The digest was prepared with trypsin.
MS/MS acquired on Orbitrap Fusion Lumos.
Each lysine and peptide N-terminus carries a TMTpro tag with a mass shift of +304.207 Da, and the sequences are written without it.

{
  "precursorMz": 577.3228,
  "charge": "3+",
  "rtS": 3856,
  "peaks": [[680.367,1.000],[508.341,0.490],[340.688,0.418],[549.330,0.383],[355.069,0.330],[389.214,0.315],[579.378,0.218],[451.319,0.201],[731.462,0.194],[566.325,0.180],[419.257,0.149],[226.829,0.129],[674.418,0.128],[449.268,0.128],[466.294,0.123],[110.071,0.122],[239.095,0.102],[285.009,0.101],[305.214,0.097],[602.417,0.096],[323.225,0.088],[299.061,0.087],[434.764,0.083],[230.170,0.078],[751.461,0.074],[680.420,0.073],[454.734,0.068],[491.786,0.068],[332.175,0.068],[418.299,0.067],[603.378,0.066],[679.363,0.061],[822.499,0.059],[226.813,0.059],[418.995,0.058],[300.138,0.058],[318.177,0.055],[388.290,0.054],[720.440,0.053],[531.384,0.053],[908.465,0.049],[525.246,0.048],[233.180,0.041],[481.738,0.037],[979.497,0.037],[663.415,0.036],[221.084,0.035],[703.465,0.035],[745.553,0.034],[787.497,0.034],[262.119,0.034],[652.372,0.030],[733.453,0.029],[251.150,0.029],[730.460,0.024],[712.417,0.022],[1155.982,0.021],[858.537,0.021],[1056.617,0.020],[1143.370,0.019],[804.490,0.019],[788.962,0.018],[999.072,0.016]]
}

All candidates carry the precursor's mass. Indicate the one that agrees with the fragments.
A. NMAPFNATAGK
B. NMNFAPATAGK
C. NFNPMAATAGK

Select C (NFNPMAATAGK). How many b and y ions match? 7 for A, 7 for B and 11 for C.

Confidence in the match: 99%
Assignments:
680.37 → b3
508.34 → y2
579.38 → y3
451.32 → y1
566.33 → b2
419.26 → b1
305.21 → intact tag
751.46 → y5
680.42 → y4
822.50 → y6
300.14 → int PMA
908.47 → b5
979.50 → b6
652.37 → a3
733.45 → y5-H2O
804.49 → y6-H2O